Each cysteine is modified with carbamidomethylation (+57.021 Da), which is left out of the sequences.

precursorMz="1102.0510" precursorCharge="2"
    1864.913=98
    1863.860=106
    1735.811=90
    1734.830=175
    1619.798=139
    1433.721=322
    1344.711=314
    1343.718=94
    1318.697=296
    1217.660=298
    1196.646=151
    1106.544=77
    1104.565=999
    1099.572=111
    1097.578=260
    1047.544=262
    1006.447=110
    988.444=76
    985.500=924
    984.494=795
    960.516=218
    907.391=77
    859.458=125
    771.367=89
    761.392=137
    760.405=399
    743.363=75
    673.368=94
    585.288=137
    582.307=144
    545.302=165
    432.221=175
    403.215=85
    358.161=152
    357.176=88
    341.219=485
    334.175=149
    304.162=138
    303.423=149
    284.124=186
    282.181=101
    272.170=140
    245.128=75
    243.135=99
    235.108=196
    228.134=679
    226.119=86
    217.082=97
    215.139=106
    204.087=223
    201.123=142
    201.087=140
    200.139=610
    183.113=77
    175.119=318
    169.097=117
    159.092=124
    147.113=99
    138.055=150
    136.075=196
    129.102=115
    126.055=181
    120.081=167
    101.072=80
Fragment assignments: 175.119 -> y1 +R, 304.162 -> y2 +E, 432.221 -> y3 +Q, 545.302 -> y4 +L, 673.368 -> y5 +Q, 760.405 -> y6 +S, 859.458 -> y7 +V, 960.516 -> y8 +T, 1047.544 -> y9 +S, 1104.565 -> y10 +G, 1217.660 -> y11 +L, 1318.697 -> y12 +T, 1433.721 -> y13 +D, 1619.798 -> y14 +W, 228.134 -> b2 +NL, 341.219 -> b3 +L, 743.363 -> y6-NH3, 200.139 -> a2, 183.113 -> internal TV-H2O, 201.123 -> internal TV, 215.139 -> internal TL, 217.082 -> internal DT, 243.135 -> internal LE, 357.176 -> internal LEN, 101.072 -> Q immonium, 159.092 -> W immonium
Putative peptide: NLLENWDTLGSTVSQLQER
Certainty: 0.99
Modifications: none; Molecular formula: C94H151N27O34; Monoisotopic mass: 2202.0917 Da; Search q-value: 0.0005; From protein: Apolipoprotein A-I (Apoa1, Q00623); Location: 68-86

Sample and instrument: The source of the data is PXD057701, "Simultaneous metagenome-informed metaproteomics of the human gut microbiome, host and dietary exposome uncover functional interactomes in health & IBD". The study's record names Homo sapiens and Mus musculus. Stool lysed in 5% SDS, S-trap tryptic digestion, Oasis HLB cleanup; nanoUPLC HSS T3 C18, 155 min gradient; Q Exactive HF-X data-dependent Top10 label-free acquisition. The protease used was trypsin. Method used for fragmentation: HCD.